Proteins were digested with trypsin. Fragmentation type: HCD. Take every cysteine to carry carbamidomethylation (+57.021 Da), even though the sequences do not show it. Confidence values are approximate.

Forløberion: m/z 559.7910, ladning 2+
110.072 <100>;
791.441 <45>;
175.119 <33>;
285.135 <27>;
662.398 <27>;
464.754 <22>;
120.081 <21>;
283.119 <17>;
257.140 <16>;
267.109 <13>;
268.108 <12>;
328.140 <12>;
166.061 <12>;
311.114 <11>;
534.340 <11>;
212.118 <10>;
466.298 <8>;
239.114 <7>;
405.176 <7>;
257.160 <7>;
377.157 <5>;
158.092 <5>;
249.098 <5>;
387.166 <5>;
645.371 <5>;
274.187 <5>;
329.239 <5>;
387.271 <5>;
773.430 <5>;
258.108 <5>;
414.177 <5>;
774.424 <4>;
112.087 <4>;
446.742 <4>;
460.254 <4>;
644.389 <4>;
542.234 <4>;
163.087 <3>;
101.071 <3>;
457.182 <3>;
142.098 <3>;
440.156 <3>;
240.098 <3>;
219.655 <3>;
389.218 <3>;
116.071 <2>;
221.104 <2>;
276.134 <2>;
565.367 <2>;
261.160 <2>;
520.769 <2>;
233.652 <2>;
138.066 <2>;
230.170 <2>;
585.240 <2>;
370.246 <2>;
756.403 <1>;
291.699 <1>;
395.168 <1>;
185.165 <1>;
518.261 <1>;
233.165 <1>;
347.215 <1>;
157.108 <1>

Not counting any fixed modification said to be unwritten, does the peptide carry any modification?
Yes. The peptide carries the following: carbamylation on the N-terminus.

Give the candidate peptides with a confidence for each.
  [Carbamyl]-FHEQFIVR (99%)

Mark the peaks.
y1 175.119, y2 274.187, y3 387.271, y4 534.340, y5 662.398, y6 791.441, y7++ 464.754, b2 328.140, b3 457.182, b4 585.240, y1-H2O 157.108, y1-NH3 158.092, y2-NH3 257.160, y3-NH3 370.246, y5-NH3 645.371, y6-H2O 773.430, a1 163.087, FI-CO internal 233.165, HE-CO internal 239.114, EQ-H2O internal 240.098, HE-H2O internal 249.098, EQ internal 258.108, FI internal 261.160, HE internal 267.109, QF internal 276.134, HEQ-H2O internal 377.157, EQF-H2O internal 387.166, QFI internal 389.218, HEQ internal 395.168, EQF internal 405.176, EQFI internal 518.261, HEQF internal 542.234, Q immonium 101.071, H immonium 110.072, R-NH3 immonium 112.087, F immonium 120.081